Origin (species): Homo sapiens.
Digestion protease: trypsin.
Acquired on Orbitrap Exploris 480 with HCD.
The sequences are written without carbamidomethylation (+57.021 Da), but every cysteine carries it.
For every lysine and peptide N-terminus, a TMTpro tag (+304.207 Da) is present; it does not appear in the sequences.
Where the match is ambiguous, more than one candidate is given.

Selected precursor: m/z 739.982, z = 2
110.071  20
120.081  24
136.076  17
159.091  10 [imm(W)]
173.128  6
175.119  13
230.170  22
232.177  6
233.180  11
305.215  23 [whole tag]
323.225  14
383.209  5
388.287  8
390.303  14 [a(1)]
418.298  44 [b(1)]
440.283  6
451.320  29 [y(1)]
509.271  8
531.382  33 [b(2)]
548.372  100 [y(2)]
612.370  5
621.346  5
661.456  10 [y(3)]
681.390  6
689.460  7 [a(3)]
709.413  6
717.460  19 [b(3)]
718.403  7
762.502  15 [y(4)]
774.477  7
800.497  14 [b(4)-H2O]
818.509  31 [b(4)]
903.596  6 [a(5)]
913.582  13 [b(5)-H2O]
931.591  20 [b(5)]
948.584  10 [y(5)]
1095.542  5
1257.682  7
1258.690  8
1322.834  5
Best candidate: LLWTIPK
Confidence: 0.99
Close rivals: none found
Modified residues: only the fixed ones; Intensity explained: 65%; From protein: Rho GTPase-activating protein 18 (ARHGAP18, Q8N392); Taxon: Homo sapiens; Observed mass: 1477.949 Da; Residues the ladder does not order: none